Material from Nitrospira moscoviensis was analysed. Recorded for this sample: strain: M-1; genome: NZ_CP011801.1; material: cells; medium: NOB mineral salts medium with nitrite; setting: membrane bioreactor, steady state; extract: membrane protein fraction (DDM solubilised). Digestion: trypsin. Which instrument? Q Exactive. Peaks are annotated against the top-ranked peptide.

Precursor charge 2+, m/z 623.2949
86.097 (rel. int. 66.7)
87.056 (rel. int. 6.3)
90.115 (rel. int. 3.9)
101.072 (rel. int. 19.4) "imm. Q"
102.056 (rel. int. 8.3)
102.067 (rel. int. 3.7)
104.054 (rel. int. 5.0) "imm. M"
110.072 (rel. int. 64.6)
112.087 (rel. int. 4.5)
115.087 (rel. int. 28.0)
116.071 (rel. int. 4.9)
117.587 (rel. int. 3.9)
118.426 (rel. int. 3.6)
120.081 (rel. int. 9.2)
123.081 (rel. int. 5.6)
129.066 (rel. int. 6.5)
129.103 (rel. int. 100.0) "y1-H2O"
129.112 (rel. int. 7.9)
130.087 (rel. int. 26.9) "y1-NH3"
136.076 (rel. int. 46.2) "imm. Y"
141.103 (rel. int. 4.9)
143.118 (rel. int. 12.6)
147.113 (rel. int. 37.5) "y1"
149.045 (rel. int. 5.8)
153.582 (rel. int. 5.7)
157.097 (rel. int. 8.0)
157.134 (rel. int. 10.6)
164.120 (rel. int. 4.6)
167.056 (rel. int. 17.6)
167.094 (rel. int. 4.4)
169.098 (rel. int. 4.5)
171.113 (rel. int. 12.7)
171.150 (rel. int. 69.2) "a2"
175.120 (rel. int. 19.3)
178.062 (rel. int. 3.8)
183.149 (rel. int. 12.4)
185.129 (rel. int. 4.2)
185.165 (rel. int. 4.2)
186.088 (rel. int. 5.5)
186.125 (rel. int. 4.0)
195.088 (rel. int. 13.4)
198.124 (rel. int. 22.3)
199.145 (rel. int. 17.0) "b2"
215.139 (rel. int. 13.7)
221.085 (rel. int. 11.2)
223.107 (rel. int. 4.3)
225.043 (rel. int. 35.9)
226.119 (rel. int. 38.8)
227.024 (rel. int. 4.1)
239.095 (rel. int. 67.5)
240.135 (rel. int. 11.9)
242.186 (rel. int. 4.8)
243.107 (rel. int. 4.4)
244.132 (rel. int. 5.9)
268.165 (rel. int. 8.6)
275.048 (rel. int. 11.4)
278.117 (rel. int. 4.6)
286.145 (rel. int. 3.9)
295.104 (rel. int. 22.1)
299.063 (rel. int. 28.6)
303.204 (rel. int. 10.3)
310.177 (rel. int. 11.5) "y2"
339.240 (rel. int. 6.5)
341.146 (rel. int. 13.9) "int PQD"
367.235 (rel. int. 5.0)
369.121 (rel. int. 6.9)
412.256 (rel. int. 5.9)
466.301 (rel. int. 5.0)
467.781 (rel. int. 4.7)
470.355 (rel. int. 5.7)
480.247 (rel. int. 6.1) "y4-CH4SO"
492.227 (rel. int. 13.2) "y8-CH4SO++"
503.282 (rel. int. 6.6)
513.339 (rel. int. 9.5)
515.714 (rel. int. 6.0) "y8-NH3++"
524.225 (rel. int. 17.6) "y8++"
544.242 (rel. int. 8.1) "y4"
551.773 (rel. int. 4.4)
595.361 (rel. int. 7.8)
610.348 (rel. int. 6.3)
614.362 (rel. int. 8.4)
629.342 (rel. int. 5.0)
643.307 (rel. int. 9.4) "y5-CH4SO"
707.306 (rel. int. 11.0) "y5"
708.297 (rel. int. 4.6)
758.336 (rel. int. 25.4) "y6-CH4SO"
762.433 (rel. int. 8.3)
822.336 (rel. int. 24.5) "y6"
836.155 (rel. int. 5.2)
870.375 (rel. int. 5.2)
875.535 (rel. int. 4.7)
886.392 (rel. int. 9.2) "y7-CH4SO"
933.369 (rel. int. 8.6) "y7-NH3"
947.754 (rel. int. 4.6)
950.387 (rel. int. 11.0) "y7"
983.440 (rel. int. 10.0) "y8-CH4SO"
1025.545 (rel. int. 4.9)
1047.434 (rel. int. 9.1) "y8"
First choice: VVPQDYSM[Oxidation]YK
P(correct): 0.99
Mods: oxidation on M8; Elemental formula: C56H84N12O18S; Calculated monoisotopic mass: 1244.5747 Da; Intensity explained: 38%; Cleavages seen: 7 of 9; Protein: Sulfatase-modifying factor enzyme-like domain-containing protein (NITMOv2_3647, A0A0K2GGS3); Location: 53-62; Protein's organism: Nitrospira moscoviensis; Neutral mass: 1244.575 Da